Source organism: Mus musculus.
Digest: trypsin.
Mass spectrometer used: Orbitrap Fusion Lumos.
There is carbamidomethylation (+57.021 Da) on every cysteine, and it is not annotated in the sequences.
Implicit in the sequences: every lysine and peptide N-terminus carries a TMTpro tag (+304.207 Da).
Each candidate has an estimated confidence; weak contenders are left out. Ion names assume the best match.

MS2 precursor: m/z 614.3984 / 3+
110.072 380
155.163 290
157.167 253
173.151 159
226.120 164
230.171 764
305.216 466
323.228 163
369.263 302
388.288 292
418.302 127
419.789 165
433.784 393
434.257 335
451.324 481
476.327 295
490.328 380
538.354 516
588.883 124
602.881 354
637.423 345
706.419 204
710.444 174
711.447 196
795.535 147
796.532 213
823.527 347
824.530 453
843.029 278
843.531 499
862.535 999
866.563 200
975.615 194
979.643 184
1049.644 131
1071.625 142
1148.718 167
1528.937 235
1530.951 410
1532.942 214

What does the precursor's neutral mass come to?
1840.173 Da, the result of (m/z minus 1.00728) times 3.

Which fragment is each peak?
y1 (451.324) | y2 (538.354) | y3 (637.423) | y5 (862.535) | y6 (975.615) | b1 (434.257) | b2 (866.563) | b2++ (433.784) | b3 (979.643) | b3++ (490.328) | b5++ (602.881) | intact tag (305.216)

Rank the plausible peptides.
EKLPQVSK
Estimated confidence: secure, 99%